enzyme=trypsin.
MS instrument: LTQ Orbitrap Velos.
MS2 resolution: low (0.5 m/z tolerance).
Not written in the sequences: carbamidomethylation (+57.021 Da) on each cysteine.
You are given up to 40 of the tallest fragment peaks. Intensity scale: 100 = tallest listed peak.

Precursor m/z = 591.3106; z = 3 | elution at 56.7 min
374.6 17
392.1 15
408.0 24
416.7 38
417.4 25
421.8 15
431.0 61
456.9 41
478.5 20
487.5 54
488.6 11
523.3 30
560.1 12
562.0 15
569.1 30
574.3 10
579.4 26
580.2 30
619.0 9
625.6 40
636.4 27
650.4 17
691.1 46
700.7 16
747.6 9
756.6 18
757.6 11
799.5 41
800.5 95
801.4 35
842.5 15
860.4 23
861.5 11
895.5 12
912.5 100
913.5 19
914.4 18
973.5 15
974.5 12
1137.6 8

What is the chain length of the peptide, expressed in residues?
Residue count: 15.

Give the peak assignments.
392.1 (y3 +MNK), 523.3 (y4 +M), 636.4 (y5 +I), 799.5 (y6 +Y), 912.5 (y7 +I), 456.9 (y7++), 562.0 (y9++ +PI), 619.0 (y10++ +N), 700.7 (y11++ +Y), 800.5 (y13++ +SI), 650.4 (b6), 374.6 (b7++ +P), 860.4 (b8 +I), 431.0 (b8++), 973.5 (b9 +I), 487.5 (b9++), 569.1 (b10++ +Y), 625.6 (b11++ +I), 691.1 (b12++ +M), 756.6 (b13++ +M), 895.5 (y7-NH3), 842.5 (b8-H2O), 421.8 (b8-H2O++), 478.5 (b9-H2O++), 560.1 (b10-H2O++), 747.6 (b13-H2O++ or b7), 861.5 (b8 M+1), 913.5 (y7 M+1), 974.5 (b9 M+1)

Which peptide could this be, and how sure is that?
TASIYNPIIYIMMNK
Reliability: confident

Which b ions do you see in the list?
b6, b7, b8, b9, b10, b11, b12 and b13.

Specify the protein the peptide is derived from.
Rhodopsin (Rho, P51489), residues 297 to 311.

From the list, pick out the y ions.
y3, y4, y5, y6, y7, y9, y10, y11 and y13.

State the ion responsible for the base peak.
That peak, m/z 912.5, is y7: the last 7 residues (IYIMMNK), charge 1+.